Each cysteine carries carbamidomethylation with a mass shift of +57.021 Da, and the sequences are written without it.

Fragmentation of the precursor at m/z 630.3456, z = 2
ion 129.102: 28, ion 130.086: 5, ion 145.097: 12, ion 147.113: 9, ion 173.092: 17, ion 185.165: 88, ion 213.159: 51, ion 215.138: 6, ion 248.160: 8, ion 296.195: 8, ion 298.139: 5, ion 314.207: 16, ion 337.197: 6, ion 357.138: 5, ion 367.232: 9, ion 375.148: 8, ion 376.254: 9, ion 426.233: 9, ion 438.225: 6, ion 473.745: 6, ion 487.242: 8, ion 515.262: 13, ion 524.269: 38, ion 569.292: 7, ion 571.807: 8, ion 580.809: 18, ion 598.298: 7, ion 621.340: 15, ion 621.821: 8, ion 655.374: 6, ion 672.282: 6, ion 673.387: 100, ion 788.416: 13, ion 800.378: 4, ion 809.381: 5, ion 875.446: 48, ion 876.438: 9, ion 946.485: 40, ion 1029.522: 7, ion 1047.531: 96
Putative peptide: VLTASDPAEKTK, very high
Formula: C54H94N14O20 | Calculated mass: 1258.6769 Da | Precursor mass error: -0.2 ppm
Matched peaks: [(147.113, "y1"), (248.160, "y2"), (376.254, "y3"), (673.387, "y6"), (337.197, "y6^2+"), (788.416, "y7"), (875.446, "y8"), (438.225, "y8^2+"), (946.485, "y9"), (473.745, "y9^2+"), (1047.531, "y10"), (524.269, "y10^2+"), (580.809, "y11^2+"), (213.159, "b2"), (314.207, "b3"), (129.102, "y1-H2O"), (130.086, "y1-NH3"), (655.374, "y6-H2O"), (1029.522, "y10-H2O"), (515.262, "y10-H2O^2+"), (571.807, "y11-H2O^2+"), (296.195, "b3-H2O"), (367.232, "b4-H2O"), (569.292, "b6-H2O"), (185.165, "a2"), (621.340, "prec-H2O^2+"), (145.097, "internal TA-CO"), (173.092, "internal TA"), (215.138, "internal LT"), (298.139, "internal PAE"), (375.148, "internal TASD"), (426.233, "internal PAEK")]

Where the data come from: The sample was digested using trypsin. Acquired with HCD fragmentation.